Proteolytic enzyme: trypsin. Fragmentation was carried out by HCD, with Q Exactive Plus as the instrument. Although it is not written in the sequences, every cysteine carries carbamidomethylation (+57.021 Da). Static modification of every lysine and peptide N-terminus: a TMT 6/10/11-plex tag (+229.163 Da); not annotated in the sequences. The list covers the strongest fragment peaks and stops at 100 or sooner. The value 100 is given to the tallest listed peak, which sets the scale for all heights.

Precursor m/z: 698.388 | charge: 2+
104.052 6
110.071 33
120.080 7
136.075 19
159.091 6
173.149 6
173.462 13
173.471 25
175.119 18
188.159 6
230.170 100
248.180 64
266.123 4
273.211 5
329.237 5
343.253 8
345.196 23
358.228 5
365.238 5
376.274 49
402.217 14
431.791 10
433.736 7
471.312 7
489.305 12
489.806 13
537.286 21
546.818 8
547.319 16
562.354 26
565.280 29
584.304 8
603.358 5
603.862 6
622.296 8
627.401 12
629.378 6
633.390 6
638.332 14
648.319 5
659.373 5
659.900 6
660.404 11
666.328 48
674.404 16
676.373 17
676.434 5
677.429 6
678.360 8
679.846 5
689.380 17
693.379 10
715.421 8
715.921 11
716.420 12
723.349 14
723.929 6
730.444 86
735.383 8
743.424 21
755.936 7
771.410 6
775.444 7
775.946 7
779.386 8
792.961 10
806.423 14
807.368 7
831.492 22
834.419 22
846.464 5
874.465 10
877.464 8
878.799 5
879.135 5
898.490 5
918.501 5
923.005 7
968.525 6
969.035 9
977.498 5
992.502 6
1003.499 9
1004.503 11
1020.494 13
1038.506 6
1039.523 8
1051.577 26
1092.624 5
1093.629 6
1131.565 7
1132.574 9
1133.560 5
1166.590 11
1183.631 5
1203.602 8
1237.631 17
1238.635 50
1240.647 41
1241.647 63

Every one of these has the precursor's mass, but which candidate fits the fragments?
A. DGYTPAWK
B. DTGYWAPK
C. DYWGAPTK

Option A, DGYTPAWK.

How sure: 99%
Peak identities: imm(Y) (136.08); imm(W) (159.09); intact tag (230.17); b1 (345.20); y1 (376.27); b2 (402.22); a3 (537.29); y2 (562.35); b3 (565.28); y3 (633.39); a4 (638.33); b4-H2O (648.32); b4 (666.33); precursor-H2O^2+ (689.38); y4 (730.44); a6 (806.42); y5 (831.49); b6 (834.42); a7 (992.50); b7 (1020.49); y7 (1051.58)